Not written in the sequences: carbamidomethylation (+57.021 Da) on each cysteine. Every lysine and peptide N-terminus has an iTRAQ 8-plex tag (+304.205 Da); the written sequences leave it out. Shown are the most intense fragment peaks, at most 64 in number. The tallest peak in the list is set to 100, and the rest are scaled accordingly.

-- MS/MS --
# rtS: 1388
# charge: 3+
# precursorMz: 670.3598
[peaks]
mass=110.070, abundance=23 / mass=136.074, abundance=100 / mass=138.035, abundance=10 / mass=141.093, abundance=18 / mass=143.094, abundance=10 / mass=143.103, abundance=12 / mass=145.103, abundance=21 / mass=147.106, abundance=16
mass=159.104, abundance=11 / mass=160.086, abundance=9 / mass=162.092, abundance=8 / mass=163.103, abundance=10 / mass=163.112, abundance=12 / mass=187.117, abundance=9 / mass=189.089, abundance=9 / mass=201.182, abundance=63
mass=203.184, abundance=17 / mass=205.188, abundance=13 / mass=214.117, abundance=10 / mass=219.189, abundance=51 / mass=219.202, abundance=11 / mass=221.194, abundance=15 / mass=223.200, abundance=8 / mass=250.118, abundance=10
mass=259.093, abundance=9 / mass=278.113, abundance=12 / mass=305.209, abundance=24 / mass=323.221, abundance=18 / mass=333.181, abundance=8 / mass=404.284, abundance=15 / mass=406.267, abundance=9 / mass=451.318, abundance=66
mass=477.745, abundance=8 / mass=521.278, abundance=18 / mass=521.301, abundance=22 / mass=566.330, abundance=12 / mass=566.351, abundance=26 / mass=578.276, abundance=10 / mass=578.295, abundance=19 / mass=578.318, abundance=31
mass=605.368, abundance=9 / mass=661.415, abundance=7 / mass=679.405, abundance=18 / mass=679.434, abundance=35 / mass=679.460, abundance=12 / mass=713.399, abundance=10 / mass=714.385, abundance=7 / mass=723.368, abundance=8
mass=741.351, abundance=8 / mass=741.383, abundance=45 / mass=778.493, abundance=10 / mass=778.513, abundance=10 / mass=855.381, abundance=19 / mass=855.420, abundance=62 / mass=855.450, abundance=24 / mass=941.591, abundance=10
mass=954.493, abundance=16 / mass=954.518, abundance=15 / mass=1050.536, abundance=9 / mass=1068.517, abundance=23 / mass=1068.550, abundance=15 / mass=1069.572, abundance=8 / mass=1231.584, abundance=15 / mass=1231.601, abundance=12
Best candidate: TN(+0.98)GYNVNYVLDK - high
PTMs: deamidation on N2
Monoisotopic mass: 2008.0727 Da
Precursor neutral mass: 2008.058 Da
Stretches of unproven order: none
Fragment matches: y1 = 451.318 | y2 = 566.351 | y3 = 679.434 | y4 = 778.493 | b1 = 406.267 | b2 = 521.278 | b3 = 578.318 | b4 = 741.383 | b5 = 855.420 | b6 = 954.493 | b7 = 1068.517 | b8 = 1231.584 | y3-18 = 661.415 | b4-18 = 723.368 | b7-18 = 1050.536 | internal YN-28 = 250.118 | internal YN = 278.113 | Imm-Y = 136.074

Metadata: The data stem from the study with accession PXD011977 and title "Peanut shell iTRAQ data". Sample origin: Arachis hypogaea. Sample details: run type: fraction series; material: shell; extract: high-pH reversed-phase peptide fraction; itraq channels: mixed treatment conditions. Proteins were proteolysed with trypsin. Data were collected on TripleTOF 5600.